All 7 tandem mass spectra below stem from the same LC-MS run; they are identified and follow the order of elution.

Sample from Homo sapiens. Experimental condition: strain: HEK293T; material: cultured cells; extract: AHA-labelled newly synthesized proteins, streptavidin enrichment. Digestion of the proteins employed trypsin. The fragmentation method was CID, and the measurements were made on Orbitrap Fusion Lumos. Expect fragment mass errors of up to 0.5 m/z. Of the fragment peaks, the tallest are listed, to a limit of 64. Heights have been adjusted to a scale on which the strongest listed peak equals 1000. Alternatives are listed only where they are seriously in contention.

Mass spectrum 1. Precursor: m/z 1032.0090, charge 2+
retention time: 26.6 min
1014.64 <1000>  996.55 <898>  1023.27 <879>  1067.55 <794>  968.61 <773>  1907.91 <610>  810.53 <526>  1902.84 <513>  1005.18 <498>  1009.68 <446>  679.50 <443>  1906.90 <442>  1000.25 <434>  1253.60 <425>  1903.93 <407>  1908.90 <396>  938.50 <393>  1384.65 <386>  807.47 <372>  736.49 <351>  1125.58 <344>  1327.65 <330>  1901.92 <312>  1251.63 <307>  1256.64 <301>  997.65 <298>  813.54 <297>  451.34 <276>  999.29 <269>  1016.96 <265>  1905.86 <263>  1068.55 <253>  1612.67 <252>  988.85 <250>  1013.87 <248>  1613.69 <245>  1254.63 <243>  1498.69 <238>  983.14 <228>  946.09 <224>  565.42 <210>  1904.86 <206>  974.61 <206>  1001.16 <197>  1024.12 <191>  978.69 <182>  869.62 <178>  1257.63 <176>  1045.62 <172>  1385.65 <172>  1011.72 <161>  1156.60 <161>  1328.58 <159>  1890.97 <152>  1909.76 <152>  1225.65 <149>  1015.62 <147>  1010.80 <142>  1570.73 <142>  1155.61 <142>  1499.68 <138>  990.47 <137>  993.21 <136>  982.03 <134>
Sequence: [+304.2071]-STNEAMEWMNNK[+304.2071]
Est. probability: 99%
Identified fragments: y5 at 996.55; prec-H2O^2 at 1023.27; b7 at 1067.55; y4 at 810.53; y3 at 679.50; b8 at 1253.60; b6 at 938.50; b9 at 1384.65; b5 at 807.47; b4 at 736.49; y6 at 1125.58; y8 at 1327.65; y7 at 1256.64; y5 13C at 997.65; y1 at 451.34; b7 13C at 1068.55; b11 at 1612.67; b11 13C at 1613.69; b8 13C at 1254.63; b10 at 1498.69; y2 at 565.42; y7 13C at 1257.63; b9 13C at 1385.65; y8 13C at 1328.58; a8 at 1225.65; y10 at 1570.73; b10 13C at 1499.68

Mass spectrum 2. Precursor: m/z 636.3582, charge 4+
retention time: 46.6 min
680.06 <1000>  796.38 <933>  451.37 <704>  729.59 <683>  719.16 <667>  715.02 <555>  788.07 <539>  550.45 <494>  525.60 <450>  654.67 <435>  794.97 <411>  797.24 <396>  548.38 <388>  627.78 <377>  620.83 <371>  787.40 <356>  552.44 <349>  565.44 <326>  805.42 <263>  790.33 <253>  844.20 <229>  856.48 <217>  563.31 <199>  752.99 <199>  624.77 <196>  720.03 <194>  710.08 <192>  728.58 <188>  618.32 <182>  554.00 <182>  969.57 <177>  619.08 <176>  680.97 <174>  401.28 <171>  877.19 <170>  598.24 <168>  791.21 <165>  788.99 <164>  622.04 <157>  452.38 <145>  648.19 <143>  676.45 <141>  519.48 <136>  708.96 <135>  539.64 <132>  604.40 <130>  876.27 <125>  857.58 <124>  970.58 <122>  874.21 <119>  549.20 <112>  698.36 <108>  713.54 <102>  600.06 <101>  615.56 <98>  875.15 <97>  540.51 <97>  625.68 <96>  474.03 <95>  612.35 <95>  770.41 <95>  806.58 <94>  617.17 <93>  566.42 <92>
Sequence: [+304.2071]-FLYQLHETEK[+304.2071]EDLIR
Est. probability: 99%
Identified fragments: y9^2 at 719.16; b12^3 at 715.02; y10^3 at 525.60; y8^2 at 654.67; y10^2 at 787.40; b2 at 565.44; y11^2 at 844.20; b4 at 856.48; b7^2 at 618.32; b6^2 at 554.00; b5 at 969.57; y3 at 401.28; b4 13C at 857.58; b5 13C at 970.58; b2 13C at 566.42

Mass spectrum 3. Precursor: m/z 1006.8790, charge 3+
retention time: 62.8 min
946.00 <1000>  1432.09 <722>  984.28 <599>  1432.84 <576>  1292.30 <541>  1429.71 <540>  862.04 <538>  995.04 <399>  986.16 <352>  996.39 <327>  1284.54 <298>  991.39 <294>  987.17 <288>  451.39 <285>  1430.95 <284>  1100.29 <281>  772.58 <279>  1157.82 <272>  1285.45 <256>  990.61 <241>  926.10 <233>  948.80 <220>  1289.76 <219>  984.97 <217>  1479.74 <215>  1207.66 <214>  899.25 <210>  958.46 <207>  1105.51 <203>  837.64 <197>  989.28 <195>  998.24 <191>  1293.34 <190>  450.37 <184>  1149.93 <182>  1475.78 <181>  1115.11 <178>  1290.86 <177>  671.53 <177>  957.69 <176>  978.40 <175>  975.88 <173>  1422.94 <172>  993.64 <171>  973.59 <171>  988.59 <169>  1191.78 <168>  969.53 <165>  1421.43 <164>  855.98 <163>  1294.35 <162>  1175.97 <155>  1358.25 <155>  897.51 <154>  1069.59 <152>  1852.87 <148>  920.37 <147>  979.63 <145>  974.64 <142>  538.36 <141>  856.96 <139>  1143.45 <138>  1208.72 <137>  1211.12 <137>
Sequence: [+304.2071]-ESLNLEDQIESDESELK[+304.2071]K[+304.2071]
Est. probability: 90%
Identified fragments: y1 at 451.39; y8^2 at 772.58; b6 at 990.61; y11-H2O^2 at 948.80; b7 at 1105.51; b10 at 1475.78; y11^2 at 957.69; b6-NH3 at 973.59

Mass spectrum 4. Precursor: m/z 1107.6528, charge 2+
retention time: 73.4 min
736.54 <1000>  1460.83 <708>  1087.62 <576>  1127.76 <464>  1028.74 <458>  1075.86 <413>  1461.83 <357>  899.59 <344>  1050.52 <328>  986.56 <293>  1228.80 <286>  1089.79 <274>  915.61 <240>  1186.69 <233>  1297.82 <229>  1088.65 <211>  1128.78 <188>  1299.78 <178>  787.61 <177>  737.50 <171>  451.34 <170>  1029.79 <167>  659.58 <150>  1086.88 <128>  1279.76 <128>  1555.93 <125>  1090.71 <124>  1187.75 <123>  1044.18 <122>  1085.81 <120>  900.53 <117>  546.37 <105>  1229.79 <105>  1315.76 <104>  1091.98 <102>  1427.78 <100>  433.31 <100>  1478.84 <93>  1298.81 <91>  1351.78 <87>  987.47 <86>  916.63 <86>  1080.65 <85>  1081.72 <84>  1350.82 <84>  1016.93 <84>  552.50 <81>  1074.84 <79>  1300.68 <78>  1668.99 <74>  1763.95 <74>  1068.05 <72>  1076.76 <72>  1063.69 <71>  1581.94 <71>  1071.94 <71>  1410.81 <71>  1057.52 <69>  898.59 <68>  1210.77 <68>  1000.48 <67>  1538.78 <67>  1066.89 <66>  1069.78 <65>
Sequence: [+304.2071]-QLLQQLVTSYPSTK[+304.2071]
Est. probability: 99%
Identified fragments: y4 at 736.54; b10-H2O at 1460.83; y7 at 1087.62; b7 at 1127.76; b6 at 1028.74; b10-H2O 13C at 1461.83; y5 at 899.59; y6 at 986.56; b8 at 1228.80; b5 at 915.61; y8 at 1186.69; b9-H2O at 1297.82; y7 13C at 1088.65; b7 13C at 1128.78; y9 at 1299.78; b4 at 787.61; y4 13C at 737.50; y1 at 451.34; b6 13C at 1029.79; b3 at 659.58; y11 at 1555.93; y8 13C at 1187.75; y5 13C at 900.53; b2 at 546.37; b8 13C at 1229.79; b9 at 1315.76; y10 at 1427.78; b1 at 433.31; b10 at 1478.84; y6 13C at 987.47; b5 13C at 916.63; y2 at 552.50; y9 13C at 1300.68; y12 at 1668.99; b13 at 1763.95; y10-NH3 at 1410.81; b5-NH3 at 898.59; b8-H2O at 1210.77; y11-NH3 at 1538.78; y7-H2O at 1069.78

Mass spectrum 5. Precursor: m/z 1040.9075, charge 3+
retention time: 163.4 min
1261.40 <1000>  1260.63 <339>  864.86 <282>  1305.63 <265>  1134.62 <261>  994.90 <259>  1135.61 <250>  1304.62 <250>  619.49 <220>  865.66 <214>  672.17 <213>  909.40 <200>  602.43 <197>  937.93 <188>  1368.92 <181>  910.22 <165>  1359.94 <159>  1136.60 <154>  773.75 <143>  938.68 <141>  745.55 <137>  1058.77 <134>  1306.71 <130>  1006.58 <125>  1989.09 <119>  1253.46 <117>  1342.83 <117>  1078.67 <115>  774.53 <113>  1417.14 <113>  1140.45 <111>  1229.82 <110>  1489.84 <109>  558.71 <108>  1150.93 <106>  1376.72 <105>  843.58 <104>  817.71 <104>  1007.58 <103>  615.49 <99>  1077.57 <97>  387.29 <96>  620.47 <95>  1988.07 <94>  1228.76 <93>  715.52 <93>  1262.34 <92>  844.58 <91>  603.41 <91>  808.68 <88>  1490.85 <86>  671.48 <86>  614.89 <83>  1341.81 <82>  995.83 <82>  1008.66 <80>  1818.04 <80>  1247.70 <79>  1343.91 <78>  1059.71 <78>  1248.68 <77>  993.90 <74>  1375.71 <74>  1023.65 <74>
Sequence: [+304.2071]-AGSVPSLAAGLLFGSLAGLGAYQLSQDPR
Est. probability: 99%
Identified fragments: b24^2 at 1260.63; y10 at 1134.62; y12 at 1304.62; b4 at 619.49; b17^2 at 909.40; y5 at 602.43; b18^2 or y18-H2O^2 at 937.93; b14^2 at 773.75; y8 at 1006.58; y23-H2O^2 at 1150.93; y7 at 843.58; y9 at 1077.57; y3 at 387.29; b4 13C at 620.47; b11 at 1228.76; y6 at 715.52; y5 13C at 603.41; b12^2 at 671.48; b12 at 1341.81; y11 at 1247.70; y11 13C at 1248.68; y13 at 1375.71

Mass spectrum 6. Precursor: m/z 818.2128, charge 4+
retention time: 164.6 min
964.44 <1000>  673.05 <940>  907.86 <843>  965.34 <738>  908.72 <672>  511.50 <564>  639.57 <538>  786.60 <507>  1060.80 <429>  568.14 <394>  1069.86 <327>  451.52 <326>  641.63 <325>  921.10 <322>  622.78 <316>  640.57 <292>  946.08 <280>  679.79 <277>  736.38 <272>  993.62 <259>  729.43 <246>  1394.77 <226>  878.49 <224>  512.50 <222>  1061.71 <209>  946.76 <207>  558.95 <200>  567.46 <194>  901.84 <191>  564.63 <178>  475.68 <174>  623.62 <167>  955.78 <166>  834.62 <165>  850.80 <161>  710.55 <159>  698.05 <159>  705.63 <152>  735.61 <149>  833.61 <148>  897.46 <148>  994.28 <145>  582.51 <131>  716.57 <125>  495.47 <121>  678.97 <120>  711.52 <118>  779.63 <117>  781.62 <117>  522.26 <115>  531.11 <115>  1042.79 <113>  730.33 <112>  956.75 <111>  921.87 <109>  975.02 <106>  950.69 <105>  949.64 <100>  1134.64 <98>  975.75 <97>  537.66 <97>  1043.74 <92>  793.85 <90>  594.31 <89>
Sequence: [+304.2071]-GPDAAPFLLGLLTNELPLPSPAAAGAPPAAR
Est. probability: 90%
Identified fragments: b16^2 at 964.44; b15^2 at 907.86; y5 at 511.50; y7 at 639.57; y7 13C at 640.57; y5 13C at 512.50; y13^2 at 567.46; y18^2 at 850.80; y8 at 710.55; y6 at 582.51; b5 at 716.57; y9 at 781.62; y22^2 at 1042.79; y11 at 949.64; y17^2 at 793.85

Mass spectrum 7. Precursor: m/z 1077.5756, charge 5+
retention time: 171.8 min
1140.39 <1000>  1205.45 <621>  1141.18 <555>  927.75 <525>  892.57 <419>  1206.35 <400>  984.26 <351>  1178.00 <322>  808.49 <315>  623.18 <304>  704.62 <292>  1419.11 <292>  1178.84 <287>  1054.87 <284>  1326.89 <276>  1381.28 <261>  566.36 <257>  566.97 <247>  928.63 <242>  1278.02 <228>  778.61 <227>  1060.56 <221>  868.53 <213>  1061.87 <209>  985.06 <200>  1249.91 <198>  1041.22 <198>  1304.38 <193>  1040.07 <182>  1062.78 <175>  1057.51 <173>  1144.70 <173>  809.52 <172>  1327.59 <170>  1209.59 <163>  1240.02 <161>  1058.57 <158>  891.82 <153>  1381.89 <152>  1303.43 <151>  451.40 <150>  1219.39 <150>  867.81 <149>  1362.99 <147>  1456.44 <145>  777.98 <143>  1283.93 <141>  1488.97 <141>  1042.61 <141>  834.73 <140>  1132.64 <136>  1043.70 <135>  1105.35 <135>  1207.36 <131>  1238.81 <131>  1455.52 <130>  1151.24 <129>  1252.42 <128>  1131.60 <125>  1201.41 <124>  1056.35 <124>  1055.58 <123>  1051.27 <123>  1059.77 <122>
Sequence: [+304.2071]-EQFVPGPNEK[+304.2071]PLYTAEPVTLEDLQLLADLFYLPYEHGPK[+304.2071]
Est. probability: 90%
Identified fragments: b16^2 at 1205.45; y14^2 at 984.26; b4 at 808.49; y8^2 at 623.18; y9^2 at 704.62; b13^2 at 1054.87; y7^2 at 566.36; b4 13C at 809.52; b18^2 at 1303.43; y1 at 451.40; y10^2 at 777.98; b7-NH3 at 1042.61; y11^2 at 834.73; b14^2 at 1105.35; y7 at 1131.60